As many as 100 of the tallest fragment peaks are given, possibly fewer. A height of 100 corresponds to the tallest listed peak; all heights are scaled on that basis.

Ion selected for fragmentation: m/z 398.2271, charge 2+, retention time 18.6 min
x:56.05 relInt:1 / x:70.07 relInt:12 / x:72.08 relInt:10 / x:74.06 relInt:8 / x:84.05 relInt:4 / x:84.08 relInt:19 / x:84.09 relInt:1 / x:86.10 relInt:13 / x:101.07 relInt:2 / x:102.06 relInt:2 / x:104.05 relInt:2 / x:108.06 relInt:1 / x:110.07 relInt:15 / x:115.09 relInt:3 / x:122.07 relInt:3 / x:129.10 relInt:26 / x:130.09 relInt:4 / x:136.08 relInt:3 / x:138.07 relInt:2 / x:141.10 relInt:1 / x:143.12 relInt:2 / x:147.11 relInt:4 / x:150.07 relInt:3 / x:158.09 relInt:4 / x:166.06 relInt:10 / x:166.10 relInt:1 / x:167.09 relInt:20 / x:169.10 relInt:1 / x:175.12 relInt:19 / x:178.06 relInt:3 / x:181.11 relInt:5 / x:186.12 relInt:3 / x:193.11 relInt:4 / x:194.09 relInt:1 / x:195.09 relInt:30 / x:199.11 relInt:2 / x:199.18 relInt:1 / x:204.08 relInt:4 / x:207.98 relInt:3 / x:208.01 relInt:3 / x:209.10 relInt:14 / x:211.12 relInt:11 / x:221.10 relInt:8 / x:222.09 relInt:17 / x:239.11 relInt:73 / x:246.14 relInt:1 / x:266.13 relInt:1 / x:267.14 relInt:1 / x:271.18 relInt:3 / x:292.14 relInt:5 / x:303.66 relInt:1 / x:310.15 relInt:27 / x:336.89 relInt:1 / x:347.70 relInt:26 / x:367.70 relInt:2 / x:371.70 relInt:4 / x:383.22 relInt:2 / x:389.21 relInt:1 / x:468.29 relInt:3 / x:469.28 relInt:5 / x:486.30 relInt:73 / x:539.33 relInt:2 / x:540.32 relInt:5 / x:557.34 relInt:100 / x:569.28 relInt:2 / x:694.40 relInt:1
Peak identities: Imm-P at 70.07; a1 at 74.06; Imm-L/I at 86.10; Imm-H at 110.07; int(AP-28) at 141.10; y1-17 at 158.09; int(AP) at 169.10; y1 at 175.12; int(HA-28) at 181.11; int(PT) at 199.11; int(HA) at 209.10; a2 at 211.12; b2-18 at 221.10; b2 at 239.11; y2-17 at 271.18; b3-18 at 292.14; b3 at 310.15; y6^2+ at 347.70; y4-18 at 468.29; y4-17 at 469.28; y4 at 486.30; y5-18 at 539.33; y5-17 at 540.32; y5 at 557.34; y6 at 694.40
Peptide call: THAPTLR - near certain
Modified residues: none
Calculated mass: 794.4399 Da
Precursor neutral mass: 794.440 Da

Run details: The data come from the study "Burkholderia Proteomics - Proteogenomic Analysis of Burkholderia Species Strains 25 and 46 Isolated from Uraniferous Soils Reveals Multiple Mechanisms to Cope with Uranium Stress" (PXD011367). The sample was obtained from Burkholderia sp. H5.7(2011). Two Burkholderia strains isolated from uranium-contaminated soil were grown in microcosms with or without uranyl nitrate to study how they cope with uranium stress. Cell proteomes from treated and untreated cultures at day 1, the time of maximum uranium depletion, were compared by label-free shotgun proteomics alongside genome sequencing. Sample conditions: strain: SRS-46; genome: SAMN08567954; material: cells; treatment: uranyl nitrate; dose: 1000 µM uranium; time: 1 day; medium: 4 M medium with 0.04% yeast extract. Cleavage enzyme: trypsin. These spectra were measured on Q Exactive.